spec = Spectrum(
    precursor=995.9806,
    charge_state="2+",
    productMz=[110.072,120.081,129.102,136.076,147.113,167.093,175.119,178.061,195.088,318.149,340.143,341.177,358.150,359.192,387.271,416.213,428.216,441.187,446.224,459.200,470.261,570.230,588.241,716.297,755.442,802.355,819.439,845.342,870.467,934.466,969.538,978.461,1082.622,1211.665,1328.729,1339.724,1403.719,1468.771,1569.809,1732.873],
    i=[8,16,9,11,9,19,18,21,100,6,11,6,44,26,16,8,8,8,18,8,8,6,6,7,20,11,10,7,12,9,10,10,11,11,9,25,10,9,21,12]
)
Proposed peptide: GHYTEGAELVDAVM(ox)DVIR, doubtful, 30%
Measured neutral mass: 1989.947 Da
What each peak is: 110.072 (imm(H)); 136.076 (imm(Y)); 167.093 (a2); 175.119 (y1); 195.088 (b2); 318.149 (int(AVM(ox))); 340.143 (b3-18); 358.150 (b3); 387.271 (y3); 441.187 (b4-18); 459.200 (b4); 570.230 (b5-18); 588.241 (b5); 716.297 (b7); 755.442 (y7-64); 819.439 (y7); 845.342 (b8); 870.467 (y8-64); 934.466 (y8); 969.538 (y9-64); 1082.622 (y10-64); 1211.665 (y11-64); 1339.724 (y13-64); 1403.719 (y13); 1468.771 (y14-64); 1569.809 (y15-64); 1732.873 (y16-64)

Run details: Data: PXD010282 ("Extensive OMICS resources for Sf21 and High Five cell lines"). Organisms in this study: Spodoptera frugiperda and Trichoplusia ni. Sample details: strain: Sf21; material: cells; extract: tryptic peptides, high pH reversed-phase prefractionated; method: MaxQuant Andromeda peak list, HCD FTMS. The digest was prepared with trypsin. These are deconvoluted peaks, so an ion of higher charge, the precursor included, can appear at its 1+ m/z.